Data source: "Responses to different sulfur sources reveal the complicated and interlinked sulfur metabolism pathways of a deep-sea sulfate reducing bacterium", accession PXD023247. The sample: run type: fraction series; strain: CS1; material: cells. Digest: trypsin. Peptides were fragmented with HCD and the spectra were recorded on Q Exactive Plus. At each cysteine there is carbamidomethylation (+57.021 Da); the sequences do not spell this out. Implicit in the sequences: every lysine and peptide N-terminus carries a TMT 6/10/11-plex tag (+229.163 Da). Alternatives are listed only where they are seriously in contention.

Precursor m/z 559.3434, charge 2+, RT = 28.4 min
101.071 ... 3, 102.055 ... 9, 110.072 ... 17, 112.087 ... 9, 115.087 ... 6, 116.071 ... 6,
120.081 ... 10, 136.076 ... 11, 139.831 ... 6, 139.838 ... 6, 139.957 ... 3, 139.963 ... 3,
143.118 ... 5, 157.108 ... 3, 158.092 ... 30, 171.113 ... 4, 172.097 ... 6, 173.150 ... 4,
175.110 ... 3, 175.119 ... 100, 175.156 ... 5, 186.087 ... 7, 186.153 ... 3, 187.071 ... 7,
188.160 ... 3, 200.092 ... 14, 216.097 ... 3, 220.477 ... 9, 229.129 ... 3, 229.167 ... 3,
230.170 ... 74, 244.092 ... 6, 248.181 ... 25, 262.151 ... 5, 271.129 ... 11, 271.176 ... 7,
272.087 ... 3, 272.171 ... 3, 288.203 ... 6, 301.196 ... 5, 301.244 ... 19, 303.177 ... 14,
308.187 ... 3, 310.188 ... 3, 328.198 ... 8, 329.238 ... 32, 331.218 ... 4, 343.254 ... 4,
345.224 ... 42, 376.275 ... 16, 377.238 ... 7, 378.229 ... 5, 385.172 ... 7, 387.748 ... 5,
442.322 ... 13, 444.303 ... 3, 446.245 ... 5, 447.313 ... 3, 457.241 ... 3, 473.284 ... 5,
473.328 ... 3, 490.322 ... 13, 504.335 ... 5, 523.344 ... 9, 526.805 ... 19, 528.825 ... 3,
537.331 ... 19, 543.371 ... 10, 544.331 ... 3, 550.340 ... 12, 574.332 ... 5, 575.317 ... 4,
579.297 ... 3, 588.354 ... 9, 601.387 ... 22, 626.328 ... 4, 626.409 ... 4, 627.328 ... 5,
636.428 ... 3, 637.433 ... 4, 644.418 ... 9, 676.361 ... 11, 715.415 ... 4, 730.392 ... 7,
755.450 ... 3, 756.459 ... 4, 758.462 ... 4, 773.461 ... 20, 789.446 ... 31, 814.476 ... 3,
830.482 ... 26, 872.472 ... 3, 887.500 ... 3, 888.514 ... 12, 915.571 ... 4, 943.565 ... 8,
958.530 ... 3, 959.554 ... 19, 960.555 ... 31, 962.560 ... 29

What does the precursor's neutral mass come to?
1116.672 Da, calculated as (m/z − 1.00728) × 2.

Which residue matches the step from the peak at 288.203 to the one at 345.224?
Observed difference: 57.021. Matching residue: glycine (G). Residue mass: 57.021.

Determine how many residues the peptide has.
Length: 8 residues.

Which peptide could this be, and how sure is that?
1) VLTTEGLR [0.99]

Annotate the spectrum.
{"immonium E": 102.055, "immonium R-NH3": 112.087, "y1-H2O": 157.108, "y1-NH3": 158.092, "y1": 175.119, "cleaved tag": 230.170, "y2-NH3": 271.176, "y2": 288.203, "a1": 301.244, "y3-NH3": 328.198, "b1": 329.238, "y3": 345.224, "b2": 442.322, "y4-NH3": 457.241, "b3": 543.371, "parent-H2O++": 550.340, "y5": 575.317, "b4-H2O": 626.409, "b4": 644.418, "y6": 676.361, "b5-H2O": 755.450, "b5": 773.461, "y7": 789.446, "b6": 830.482, "a7": 915.571, "b7": 943.565}

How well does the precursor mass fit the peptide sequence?
The mass error is +1.5 ppm, as the calculated m/z is 559.3426.

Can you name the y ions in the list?
y1, y2, y3, y5, y6 and y7.